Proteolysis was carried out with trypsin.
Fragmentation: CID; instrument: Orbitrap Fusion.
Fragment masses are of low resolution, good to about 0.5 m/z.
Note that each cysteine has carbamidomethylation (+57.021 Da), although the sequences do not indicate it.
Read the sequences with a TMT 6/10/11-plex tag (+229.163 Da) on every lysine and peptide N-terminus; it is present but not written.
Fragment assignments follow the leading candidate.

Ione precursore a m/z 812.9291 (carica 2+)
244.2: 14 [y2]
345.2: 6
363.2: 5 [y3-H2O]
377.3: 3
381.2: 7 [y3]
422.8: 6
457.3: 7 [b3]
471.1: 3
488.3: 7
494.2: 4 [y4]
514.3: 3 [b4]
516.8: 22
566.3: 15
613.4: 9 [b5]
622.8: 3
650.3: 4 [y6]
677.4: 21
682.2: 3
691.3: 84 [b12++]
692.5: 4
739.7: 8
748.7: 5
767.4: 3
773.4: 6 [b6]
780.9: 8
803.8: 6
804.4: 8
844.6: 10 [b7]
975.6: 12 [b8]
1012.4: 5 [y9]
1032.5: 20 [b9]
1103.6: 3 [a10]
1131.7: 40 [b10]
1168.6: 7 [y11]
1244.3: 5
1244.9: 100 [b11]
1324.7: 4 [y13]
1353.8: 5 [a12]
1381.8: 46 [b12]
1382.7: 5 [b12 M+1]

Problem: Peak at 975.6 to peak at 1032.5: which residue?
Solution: The residue matching the gap of 56.9 is glycine (G), residue mass 57.0.

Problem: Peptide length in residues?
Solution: Length: 14 residues.

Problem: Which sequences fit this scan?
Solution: AGVGVCAMGVLHPQ [99%]

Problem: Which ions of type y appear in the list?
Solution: y2, y3, y4, y6, y9, y11 and y13.

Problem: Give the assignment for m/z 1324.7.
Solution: m/z 1324.7 is labelled y13, which refers to the last 13 residues (GVGVCAMGVLHPQ), charge 1+.

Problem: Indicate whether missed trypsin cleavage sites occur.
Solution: Count: 0.